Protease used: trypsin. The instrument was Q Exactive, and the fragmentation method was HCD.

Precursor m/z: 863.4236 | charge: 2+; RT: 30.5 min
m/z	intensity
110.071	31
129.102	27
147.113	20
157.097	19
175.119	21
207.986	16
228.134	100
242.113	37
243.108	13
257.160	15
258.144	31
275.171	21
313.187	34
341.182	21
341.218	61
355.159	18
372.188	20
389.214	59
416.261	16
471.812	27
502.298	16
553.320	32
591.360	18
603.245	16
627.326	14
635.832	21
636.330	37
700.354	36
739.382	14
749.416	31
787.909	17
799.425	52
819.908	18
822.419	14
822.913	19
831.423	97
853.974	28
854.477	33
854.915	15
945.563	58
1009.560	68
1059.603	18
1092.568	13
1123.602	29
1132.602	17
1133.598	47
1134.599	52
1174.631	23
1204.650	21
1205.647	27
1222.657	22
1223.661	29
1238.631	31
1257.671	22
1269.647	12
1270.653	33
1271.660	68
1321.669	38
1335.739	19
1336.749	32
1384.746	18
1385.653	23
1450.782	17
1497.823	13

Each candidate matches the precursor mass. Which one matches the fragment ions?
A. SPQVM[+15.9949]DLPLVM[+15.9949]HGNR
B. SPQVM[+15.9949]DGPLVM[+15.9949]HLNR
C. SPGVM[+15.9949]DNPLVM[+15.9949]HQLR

Answer: C
Ion types: b and y; matched: 2 for A, 2 for B and 13 for C.

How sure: 0.99
Fragment annotation: 175.119 is y1, 416.261 is y3, 553.320 is y4, 700.354 is y5, 799.425 is y6, 1009.560 is y8, 1123.602 is y9, 1238.631 is y10, 1385.653 is y11, 819.908 is y14++, 242.113 is b3, 341.182 is b4, 603.245 is b6, 945.563 is y8-CH4SO, 1059.603 is y9-CH4SO, 1174.631 is y10-CH4SO, 1321.669 is y11-CH4SO, 787.909 is y14-CH4SO++, 157.097 is a2, 313.187 is a4, 831.423 is prec-CH4SO++, 854.915 is prec-NH3++, 110.071 is immonium H
Probably mixed in: VQLLHSQNTSLINQK, charge 2, m/z 861.98; its peaks: 147.113 is y1, 228.134 is b2, 275.171 is y2, 341.218 is b3, 389.214 is y3, 502.298 is y4, 591.360 is b5, 1132.602 is y10, 1269.647 is y11